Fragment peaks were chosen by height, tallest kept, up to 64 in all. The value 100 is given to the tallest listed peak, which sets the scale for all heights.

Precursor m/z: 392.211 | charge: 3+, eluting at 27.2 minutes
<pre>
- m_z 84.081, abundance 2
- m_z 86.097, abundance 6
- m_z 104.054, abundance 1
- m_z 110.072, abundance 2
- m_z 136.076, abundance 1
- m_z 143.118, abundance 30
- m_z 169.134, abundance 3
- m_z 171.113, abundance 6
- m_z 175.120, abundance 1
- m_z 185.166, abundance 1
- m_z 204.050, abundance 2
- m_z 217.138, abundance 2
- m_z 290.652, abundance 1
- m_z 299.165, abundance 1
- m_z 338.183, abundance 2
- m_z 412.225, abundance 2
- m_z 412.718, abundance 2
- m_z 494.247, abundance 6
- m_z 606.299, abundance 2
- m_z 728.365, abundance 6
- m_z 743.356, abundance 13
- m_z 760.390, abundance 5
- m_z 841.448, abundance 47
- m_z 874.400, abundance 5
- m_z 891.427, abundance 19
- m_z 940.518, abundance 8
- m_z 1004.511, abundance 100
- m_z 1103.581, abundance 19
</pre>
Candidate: AVLMHRERY
Conf.: almost certain
Molecular formula: C51H83N17O13S
Calculated monoisotopic mass: 1173.6077 Da
Share of listed intensity explained: 73%
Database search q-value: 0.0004
Protein's organism: Homo sapiens
Precursor neutral mass: 1173.611 Da
Interpreted peaks:
m/z 86.097: immonium L/I
m/z 104.054: immonium M
m/z 110.072: immonium H
m/z 136.076: immonium Y
m/z 143.118: a2
m/z 171.113: b2
m/z 338.183: y2
m/z 494.247: y7-NH3²⁺
m/z 606.299: y4-NH3
m/z 743.356: y5-NH3
m/z 760.390: y5
m/z 874.400: y6-NH3
m/z 891.427: y6
m/z 1004.511: y7
m/z 1103.581: y8

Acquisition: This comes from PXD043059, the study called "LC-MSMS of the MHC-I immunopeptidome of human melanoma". Species of origin: Homo sapiens. Recorded for this sample: extract: MHC class I immunoprecipitated peptides. A protease was not used on the sample before the peptides were measured. Acquired on orbitrap.